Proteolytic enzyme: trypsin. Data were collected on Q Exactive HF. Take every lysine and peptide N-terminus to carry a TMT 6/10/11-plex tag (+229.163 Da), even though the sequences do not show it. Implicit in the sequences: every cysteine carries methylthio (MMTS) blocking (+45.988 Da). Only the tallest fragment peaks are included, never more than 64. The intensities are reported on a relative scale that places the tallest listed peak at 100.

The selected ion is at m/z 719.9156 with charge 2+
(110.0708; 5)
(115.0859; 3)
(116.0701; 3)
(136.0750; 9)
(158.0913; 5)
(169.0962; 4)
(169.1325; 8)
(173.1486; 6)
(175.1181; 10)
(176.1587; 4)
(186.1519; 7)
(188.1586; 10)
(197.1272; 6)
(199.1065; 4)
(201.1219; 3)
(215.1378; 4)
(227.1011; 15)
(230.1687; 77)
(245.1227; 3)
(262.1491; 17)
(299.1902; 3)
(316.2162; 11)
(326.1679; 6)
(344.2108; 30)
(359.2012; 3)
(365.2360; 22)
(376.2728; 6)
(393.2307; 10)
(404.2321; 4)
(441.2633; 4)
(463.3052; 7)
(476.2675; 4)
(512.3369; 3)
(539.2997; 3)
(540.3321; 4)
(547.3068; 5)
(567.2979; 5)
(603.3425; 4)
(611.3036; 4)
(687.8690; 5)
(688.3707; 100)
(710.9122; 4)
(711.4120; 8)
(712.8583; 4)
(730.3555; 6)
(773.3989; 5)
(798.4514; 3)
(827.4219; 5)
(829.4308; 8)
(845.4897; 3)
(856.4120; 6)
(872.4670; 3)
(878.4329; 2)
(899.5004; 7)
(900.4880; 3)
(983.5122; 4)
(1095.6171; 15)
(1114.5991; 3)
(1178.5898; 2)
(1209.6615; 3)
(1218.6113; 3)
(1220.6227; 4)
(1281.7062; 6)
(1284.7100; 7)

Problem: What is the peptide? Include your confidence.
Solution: NPVTSTFSK (prob. 99%)

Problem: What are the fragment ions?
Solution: 376.2728 y1+ | 463.3052 y2+ | 798.4514 y5+ | 899.5004 y6+ | 1095.6171 y8+ | 344.2108 b1+ | 441.2633 b2+ | 540.3321 b3+ | 316.2162 a1+ | 512.3369 a3+ | 710.9122 prec-H2O++ | 230.1687 intact tag

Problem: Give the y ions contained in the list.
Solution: y1, y2, y5, y6 and y8.

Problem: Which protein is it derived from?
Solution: 5'-AMP-activated protein kinase catalytic subunit alpha-1 (Prkaa1, Q5EG47, Mus musculus), residues 449 to 457 (shared; other genes: 1).